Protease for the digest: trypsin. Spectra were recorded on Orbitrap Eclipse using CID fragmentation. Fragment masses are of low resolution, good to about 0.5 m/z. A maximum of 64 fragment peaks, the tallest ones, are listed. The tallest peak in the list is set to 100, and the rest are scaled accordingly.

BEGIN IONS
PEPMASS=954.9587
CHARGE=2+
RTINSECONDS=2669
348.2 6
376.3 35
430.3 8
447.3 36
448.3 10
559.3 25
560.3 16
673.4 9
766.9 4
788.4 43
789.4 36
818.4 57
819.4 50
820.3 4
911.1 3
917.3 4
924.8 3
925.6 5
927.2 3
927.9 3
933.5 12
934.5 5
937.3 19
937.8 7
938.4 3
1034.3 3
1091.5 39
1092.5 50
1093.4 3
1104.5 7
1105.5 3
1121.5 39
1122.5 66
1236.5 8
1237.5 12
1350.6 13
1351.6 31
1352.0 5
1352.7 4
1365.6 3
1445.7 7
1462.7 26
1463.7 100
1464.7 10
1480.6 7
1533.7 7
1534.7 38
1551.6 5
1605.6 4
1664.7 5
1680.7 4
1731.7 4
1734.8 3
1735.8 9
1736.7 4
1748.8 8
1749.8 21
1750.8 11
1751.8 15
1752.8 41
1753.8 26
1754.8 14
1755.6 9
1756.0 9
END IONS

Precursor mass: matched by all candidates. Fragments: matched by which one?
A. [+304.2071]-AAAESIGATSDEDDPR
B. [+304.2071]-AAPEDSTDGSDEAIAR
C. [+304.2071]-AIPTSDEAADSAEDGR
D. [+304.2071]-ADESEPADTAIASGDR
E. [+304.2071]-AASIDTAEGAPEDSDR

The peptide is [+304.2071]-AAPEDSTDGSDEAIAR (B). Tally of matched b and y ions: 7 for A, 18 for B, 5 for C, 5 for D and 8 for E.

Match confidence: high
What each peak is:
348.2: a(1)
376.3: b(1)
430.3: y(4)
447.3: b(2)
448.3: b(2) isotope
559.3: y(5)
673.4: b(4)
788.4: b(5)
818.4: y(8)
933.5: y(9)
934.5: y(9) isotope
1091.5: b(8)
1104.5: y(11)-NH3
1105.5: y(11)-NH3 isotope
1121.5: y(11)
1236.5: y(12)
1350.6: b(11)
1365.6: y(13)
1445.7: y(14)-NH3
1462.7: y(14)
1533.7: y(15)
1734.8: b(15)